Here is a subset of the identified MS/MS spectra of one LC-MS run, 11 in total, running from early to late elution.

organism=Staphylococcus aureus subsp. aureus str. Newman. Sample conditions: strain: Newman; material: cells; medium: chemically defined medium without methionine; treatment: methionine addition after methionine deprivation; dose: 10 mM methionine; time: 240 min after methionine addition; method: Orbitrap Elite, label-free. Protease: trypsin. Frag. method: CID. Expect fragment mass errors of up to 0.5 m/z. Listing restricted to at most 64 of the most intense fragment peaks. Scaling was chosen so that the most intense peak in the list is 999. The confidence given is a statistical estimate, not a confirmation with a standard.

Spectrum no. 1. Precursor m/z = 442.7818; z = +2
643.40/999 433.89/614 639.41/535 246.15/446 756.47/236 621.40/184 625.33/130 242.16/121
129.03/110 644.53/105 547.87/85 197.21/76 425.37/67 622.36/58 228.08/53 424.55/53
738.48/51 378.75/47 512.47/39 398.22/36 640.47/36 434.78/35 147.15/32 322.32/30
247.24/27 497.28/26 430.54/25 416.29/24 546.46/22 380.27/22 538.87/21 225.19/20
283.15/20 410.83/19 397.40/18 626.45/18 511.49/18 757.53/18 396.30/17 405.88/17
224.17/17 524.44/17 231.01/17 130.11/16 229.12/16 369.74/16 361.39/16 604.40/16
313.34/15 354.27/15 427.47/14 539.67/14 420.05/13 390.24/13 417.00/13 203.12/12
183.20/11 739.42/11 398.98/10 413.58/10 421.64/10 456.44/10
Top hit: KLPGKDVK 99%
Matched intensity: 76%
Fragment matches:
147.15 → y1
246.15 → y2
546.46 → y5
643.40 → y6
756.47 → y7
378.75 → y7++
242.16 → b2
639.41 → b6
129.03 → y1-H2O
625.33 → y6-H2O
621.40 → b6-H2O
433.89 → prec-H2O++
626.45 → y6-H2O isotope
640.47 → b6 isotope
644.53 → y6 isotope
757.53 → y7 isotope

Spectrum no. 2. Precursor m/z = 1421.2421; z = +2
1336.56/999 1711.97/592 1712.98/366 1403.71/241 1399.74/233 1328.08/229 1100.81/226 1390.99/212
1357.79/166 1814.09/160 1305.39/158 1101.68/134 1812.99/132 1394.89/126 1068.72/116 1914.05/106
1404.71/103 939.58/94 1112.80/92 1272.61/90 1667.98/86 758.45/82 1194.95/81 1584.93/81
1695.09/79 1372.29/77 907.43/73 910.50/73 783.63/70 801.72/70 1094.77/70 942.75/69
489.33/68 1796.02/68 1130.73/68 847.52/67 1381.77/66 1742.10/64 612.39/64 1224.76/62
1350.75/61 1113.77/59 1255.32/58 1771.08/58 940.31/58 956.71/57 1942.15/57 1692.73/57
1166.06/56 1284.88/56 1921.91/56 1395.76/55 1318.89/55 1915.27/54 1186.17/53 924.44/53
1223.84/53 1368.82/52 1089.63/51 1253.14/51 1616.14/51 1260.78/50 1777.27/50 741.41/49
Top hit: VAPWGTQSTTTPTTPSKPTTPSKPSTGK 90%
Matched intensity: 48%
Source protein: Bifunctional autolysin (atl, A0A0H3K7X7)
Fragment matches:
489.33 → y5
801.72 → y8
1100.81 → y11
1711.97 → y17
1812.99 → y18
1914.05 → y19
1166.06 → y23++
1194.95 → y24++
1336.56 → y26++
612.39 → b6
1130.73 → b11
1742.10 → b17
1394.89 → y14-H2O
1796.02 → y18-NH3
910.50 → b9-H2O
1921.91 → b19-H2O
1101.68 → y11 isotope
1712.98 → y17 isotope
1814.09 → y18 isotope

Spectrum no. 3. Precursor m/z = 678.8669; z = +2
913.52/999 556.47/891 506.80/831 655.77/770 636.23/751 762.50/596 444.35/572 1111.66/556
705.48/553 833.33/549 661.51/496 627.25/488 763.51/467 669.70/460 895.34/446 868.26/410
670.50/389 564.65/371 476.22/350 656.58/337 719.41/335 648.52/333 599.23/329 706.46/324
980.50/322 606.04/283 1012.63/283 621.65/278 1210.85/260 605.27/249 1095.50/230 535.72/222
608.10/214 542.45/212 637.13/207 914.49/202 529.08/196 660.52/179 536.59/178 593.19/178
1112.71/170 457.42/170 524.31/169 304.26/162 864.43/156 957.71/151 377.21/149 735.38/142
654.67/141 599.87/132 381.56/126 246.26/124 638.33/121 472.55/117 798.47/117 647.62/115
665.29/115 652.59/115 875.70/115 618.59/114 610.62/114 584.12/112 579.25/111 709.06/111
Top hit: HFDRIEDVVVK 99%
Matched intensity: 30%
Source protein: Glutamate synthase, large subunit (gltB, A0A0H3KEH4)
Fragment matches:
246.26 → y2
444.35 → y4
957.71 → y8
610.62 → y10++
556.47 → b4
798.47 → b6
913.52 → b7
457.42 → b7++
1012.63 → b8
506.80 → b8++
1111.66 → b9
1210.85 → b10
606.04 → b10++
542.45 → y5-NH3
914.49 → b7 isotope
1112.71 → b9 isotope

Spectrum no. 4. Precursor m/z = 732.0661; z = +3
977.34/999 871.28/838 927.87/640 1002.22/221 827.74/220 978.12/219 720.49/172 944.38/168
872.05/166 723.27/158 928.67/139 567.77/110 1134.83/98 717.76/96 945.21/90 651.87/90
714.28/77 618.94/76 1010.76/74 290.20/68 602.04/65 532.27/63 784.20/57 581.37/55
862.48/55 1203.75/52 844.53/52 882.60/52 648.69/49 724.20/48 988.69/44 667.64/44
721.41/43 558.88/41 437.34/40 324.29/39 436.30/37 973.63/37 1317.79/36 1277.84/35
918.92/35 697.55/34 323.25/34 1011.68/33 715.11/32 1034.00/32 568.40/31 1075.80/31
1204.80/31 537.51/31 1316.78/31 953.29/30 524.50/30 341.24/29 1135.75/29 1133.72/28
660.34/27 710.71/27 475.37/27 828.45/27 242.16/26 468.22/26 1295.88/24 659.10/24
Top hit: QIVISSDRPPKEIAQLEDR 99%
Matched intensity: 60%
Source protein: Chromosomal replication initiator protein DnaA (dnaA, A6QD41)
Fragment matches:
290.20 → y2
532.27 → y4
660.34 → y5
844.53 → y7
973.63 → y8
1295.88 → y11
784.20 → y13++
827.74 → y14++
871.28 → y15++
927.87 → y16++
977.34 → y17++
651.87 → y17+++
242.16 → b2
341.24 → b3
953.29 → b17++
1010.76 → b18++
323.25 → b3-H2O
324.29 → b3-NH3
436.30 → b4-H2O
437.34 → b4-NH3
723.27 → b13-H2O++
717.76 → y12-H2O++ or y12-NH3++
944.38 → b17-H2O++ or b17-NH3++

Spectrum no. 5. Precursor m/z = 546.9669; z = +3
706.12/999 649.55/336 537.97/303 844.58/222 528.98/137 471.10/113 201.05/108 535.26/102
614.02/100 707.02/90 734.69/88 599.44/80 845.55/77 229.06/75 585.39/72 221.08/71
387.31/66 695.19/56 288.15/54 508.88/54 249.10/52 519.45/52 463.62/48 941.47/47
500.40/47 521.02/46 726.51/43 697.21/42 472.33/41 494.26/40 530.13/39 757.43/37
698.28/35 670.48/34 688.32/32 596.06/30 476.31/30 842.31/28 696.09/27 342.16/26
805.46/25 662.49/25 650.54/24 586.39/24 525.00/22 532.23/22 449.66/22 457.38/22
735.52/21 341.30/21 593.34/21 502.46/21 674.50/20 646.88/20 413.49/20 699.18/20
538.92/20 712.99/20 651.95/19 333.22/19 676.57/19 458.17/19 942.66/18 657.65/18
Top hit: DILAEGDKVIIMGHK 99%
Matched intensity: 47%
Source protein: Cyclic-di-AMP phosphodiesterase (NWMN_0013, A0A0H3K601)
Fragment matches:
341.30 → y3
585.39 → y5
521.02 → y9++
614.02 → y11++
649.55 → y12++
706.12 → y13++
229.06 → b2
342.16 → b3
599.44 → b6
842.31 → b8
941.47 → b9
201.05 → a2
471.10 → y13+++ or b9++
586.39 → y5 isotope
942.66 → b9 isotope

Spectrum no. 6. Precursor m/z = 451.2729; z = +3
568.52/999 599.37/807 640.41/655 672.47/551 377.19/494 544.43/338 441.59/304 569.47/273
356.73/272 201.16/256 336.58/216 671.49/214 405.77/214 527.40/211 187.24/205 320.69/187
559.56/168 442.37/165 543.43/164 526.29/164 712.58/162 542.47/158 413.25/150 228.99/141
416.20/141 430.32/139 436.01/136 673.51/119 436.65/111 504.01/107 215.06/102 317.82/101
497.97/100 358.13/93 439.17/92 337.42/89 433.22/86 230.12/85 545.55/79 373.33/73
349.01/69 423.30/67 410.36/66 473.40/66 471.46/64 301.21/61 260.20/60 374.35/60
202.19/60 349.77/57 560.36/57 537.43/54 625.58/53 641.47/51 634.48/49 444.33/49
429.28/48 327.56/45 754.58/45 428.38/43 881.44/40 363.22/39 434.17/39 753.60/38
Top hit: RADAILLGAIGGPK 99%
Matched intensity: 41%
Source protein: 3-isopropylmalate dehydrogenase (leuB, P65100)
Fragment matches:
301.21 → y3
358.13 → y4
471.46 → y5
542.47 → y6
599.37 → y7
712.58 → y8
356.73 → y8++
413.25 → y9++
527.40 → b5
640.41 → b6
320.69 → b6++
753.60 → b7
377.19 → b7++
405.77 → b8++
881.44 → b9
441.59 → b9++
497.97 → b10++
526.29 → b11++
641.47 → b6 isotope

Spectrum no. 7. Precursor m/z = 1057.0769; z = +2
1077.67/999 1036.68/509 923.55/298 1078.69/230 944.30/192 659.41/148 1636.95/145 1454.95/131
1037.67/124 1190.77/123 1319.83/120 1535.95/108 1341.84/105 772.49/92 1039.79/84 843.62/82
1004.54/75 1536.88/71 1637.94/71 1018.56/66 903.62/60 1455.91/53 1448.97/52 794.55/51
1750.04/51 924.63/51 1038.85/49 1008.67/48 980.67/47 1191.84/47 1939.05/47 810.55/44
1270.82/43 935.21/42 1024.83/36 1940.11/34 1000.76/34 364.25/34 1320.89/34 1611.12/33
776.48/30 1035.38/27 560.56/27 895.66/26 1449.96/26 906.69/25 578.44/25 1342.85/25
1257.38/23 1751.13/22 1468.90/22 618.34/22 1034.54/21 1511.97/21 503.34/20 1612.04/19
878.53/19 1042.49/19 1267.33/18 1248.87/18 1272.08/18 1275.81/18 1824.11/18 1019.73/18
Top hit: ILHLTSEEIPHAIGVNVDR 99%
Matched intensity: 88%
Source protein: GTPase Era (era, A6QHB0)
Fragment matches:
503.34 → y4
659.41 → y6
772.49 → y7
843.62 → y8
980.67 → y9
1077.67 → y10
1190.77 → y11
1319.83 → y12
1448.97 → y13
1535.95 → y14
1636.95 → y15
1750.04 → y16
944.30 → y17++
1000.76 → y18++
364.25 → b3
578.44 → b5
794.55 → b7
923.55 → b8
1036.68 → b9
1270.82 → b11
1341.84 → b12
1454.95 → b13
1511.97 → b14
1611.12 → b15
1824.11 → b17
1939.05 → b18
935.21 → y17-H2O++
560.56 → b5-H2O
776.48 → b7-H2O
1018.56 → b9-H2O
895.66 → a8
1008.67 → a9
924.63 → b8 isotope
1019.73 → b9-H2O isotope
1037.67 → b9 isotope
1078.69 → y10 isotope
1191.84 → y11 isotope
1320.89 → y12 isotope
1342.85 → b12 isotope
1449.96 → y13 isotope
1455.91 → b13 isotope
1536.88 → y14 isotope
1612.04 → b15 isotope
1637.94 → y15 isotope
1751.13 → y16 isotope
1940.11 → b18 isotope

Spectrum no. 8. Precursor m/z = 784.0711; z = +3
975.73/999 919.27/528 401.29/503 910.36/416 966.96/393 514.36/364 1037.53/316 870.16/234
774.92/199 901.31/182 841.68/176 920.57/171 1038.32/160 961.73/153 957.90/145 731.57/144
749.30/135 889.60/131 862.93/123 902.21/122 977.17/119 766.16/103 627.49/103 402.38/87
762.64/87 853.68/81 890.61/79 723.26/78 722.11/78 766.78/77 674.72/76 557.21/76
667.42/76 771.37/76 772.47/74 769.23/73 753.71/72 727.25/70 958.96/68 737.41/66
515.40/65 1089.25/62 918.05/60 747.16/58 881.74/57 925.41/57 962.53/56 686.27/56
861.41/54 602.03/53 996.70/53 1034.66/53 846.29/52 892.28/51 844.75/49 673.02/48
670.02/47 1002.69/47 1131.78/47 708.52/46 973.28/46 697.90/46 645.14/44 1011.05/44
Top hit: TAMGKEETLSTAQLDFLLPER 90%
Matched intensity: 37%
Source protein: Threonine--tRNA ligase (thrS, A6QHL6)
Fragment matches:
401.29 → y3
514.36 → y4
627.49 → y5
889.60 → y7
1002.69 → y8
731.57 → b14++
919.27 → b17++
975.73 → b18++
853.68 → b16-H2O++
402.38 → y3 isotope
515.40 → y4 isotope
890.61 → y7 isotope

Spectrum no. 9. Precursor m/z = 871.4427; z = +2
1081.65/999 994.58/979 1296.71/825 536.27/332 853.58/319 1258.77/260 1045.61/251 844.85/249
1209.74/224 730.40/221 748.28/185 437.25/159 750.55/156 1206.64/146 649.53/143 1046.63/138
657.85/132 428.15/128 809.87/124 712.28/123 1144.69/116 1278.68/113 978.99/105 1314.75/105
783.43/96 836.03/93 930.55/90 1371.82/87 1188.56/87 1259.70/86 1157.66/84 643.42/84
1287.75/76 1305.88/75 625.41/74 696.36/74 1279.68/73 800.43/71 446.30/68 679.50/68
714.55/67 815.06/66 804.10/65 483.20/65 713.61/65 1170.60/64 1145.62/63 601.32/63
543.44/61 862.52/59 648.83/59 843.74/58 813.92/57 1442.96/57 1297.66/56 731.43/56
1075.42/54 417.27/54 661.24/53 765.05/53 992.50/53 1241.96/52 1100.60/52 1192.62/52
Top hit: ASSSISQSPFTIVFDR 99%
Matched intensity: 59%
Source protein: Amino acid permease (NWMN_1245, A0A0H3KCK4)
Fragment matches:
437.25 → y3
536.27 → y4
649.53 → y5
750.55 → y6
994.58 → y8
1081.65 → y9
1209.74 → y10
1296.71 → y11
648.83 → y11++
836.03 → y15++
446.30 → b5
661.24 → b7
748.28 → b8
992.50 → b10
1206.64 → b12
1192.62 → y10-NH3
1278.68 → y11-H2O
783.43 → y14-H2O++
428.15 → b5-H2O
643.42 → b7-H2O
730.40 → b8-H2O
1188.56 → b12-H2O
1287.75 → b13-H2O
862.52 → prec-H2O++
1297.66 → y11 isotope

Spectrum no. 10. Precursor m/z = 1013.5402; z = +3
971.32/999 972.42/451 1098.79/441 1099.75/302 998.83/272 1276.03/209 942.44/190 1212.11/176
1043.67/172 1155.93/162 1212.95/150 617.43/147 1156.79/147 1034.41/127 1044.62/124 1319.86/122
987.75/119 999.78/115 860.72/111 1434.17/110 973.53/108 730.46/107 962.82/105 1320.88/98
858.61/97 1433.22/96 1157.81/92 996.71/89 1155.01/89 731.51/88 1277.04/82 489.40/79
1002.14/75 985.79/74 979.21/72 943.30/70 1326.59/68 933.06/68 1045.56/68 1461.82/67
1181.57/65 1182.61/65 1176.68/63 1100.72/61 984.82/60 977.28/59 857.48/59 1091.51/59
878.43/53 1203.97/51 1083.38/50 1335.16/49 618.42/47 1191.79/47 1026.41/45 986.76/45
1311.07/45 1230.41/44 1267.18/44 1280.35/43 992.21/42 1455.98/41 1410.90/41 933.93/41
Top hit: KIEEEKLDIPPEALNYIANQIQSNIR 99%
Matched intensity: 56%
Source protein: Chromosomal replication initiator protein DnaA (dnaA, A6QD41)
Fragment matches:
489.40 → y4
617.43 → y5
730.46 → y6
858.61 → y7
1043.67 → y9
1156.79 → y10
1319.86 → y11
971.32 → y17++
1455.98 → y25++
1098.79 → b9
860.72 → b15++
942.44 → b16++
998.83 → b17++
1034.41 → b18++
1212.11 → b21++
1276.03 → b22++
1433.22 → b25++
618.42 → y5 isotope
1044.62 → y9 isotope
1099.75 → b9 isotope
1157.81 → y10 isotope
1320.88 → y11 isotope

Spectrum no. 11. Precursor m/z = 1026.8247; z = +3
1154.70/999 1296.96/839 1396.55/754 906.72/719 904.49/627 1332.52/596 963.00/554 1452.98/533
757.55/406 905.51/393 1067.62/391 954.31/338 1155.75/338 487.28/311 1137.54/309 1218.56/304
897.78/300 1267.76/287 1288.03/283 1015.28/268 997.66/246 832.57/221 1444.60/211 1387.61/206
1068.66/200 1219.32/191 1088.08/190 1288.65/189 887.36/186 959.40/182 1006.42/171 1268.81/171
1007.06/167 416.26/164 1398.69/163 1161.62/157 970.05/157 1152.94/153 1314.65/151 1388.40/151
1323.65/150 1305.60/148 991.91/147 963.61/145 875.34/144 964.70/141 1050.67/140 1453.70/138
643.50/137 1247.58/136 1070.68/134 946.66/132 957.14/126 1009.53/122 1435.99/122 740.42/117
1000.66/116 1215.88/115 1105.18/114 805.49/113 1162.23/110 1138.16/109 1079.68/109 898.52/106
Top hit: SAHASENADEALNALDAMISYFNGVAQLR 90%
Matched intensity: 62%
Source protein: Peptidase M20 domain-containing protein 2 (NWMN_2037, A0A0H3KI11)
Fragment matches:
416.26 → y3
487.28 → y4
643.50 → y6
757.55 → y7
904.49 → y8
1067.62 → y9
1154.70 → y10
1267.76 → y11
1398.69 → y12
805.49 → b16++
906.72 → b18++
963.00 → b19++
1006.42 → b20++
1088.08 → b21++
1161.62 → b22++
1218.56 → b23++
1296.96 → b25++
1332.52 → b26++
1396.55 → b27++
1452.98 → b28++
1050.67 → y9-NH3
997.66 → b20-H2O++
740.42 → y7-NH3 or a8
905.51 → y8 isotope
1068.66 → y9 isotope
1155.75 → y10 isotope
1268.81 → y11 isotope